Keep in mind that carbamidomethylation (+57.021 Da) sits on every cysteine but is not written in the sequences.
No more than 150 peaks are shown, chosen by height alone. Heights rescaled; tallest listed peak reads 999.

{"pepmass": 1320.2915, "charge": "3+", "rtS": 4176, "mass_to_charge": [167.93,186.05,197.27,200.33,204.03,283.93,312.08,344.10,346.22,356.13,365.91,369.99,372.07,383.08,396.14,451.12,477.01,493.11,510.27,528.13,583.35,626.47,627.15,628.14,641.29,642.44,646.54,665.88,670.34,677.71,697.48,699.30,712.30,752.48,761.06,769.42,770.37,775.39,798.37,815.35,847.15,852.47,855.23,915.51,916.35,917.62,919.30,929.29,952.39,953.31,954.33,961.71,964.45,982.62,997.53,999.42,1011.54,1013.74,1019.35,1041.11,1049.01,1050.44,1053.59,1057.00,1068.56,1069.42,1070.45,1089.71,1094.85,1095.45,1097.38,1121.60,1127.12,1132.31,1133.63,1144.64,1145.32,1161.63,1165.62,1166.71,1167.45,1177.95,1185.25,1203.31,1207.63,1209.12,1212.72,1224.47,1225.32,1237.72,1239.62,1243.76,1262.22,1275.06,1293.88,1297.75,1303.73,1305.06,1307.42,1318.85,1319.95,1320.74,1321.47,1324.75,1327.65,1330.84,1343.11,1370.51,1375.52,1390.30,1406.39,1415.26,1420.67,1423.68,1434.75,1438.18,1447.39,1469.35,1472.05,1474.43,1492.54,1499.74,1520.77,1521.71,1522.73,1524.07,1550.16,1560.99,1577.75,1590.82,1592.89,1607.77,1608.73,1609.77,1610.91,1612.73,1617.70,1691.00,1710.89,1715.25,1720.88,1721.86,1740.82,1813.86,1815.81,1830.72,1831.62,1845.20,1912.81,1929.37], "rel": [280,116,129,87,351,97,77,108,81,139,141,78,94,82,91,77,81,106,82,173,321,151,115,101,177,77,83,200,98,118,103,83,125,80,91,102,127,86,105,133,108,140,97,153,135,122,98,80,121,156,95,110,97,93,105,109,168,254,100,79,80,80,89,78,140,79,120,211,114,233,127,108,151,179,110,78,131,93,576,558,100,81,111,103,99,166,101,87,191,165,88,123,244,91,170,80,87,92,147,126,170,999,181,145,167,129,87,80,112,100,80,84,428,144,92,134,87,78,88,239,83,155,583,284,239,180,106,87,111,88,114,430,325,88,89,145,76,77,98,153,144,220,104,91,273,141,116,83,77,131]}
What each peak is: 1011.54 -> y10; 1068.56 -> y11; 1165.62 -> y12; 583.35 -> y12 2+; 1423.68 -> y14; 1520.77 -> y15; 761.06 -> y15 2+; 1607.77 -> y16; 1720.88 -> y17; 626.47 -> b7; 852.47 -> b9; 1095.45 -> b11; 1224.47 -> b12; 915.51 -> b17 2+; 1013.74 -> b19 2+; 1474.43 -> b28 2+; 1590.82 -> b31-H2O 2+ or y16-NH3; 1069.42 -> y11 isotope; 1521.71 -> y15 isotope; 1608.73 -> y16 isotope
Ranked matches:
1) SGGHSLSPEENEFAEEEPVLVLSPEEPGPGPAAVSCPR isolated at M+1	0.65
2) SGGHSLSPEEN(+0.98)EFAEEEPVLVLSPEEPGPGPAAVSCPR	0.15
The extra dalton could be deamidation or an isotope peak.
Observed mass: 3957.853 Da (M+1 peak)

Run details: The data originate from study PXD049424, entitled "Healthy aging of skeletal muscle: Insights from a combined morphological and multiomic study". The analysed material came from Homo sapiens. Recorded for this sample: material: skeletal muscle biopsy; clinical group: healthy (no neuromuscular disorder); extract: whole tissue protein lysate, tryptic digest. Digestion protease: trypsin. Mass spectrometer Orbitrap Fusion Lumos, fragmentation HCD. Low-resolution MS/MS; allow 0.5 m/z on fragment masses.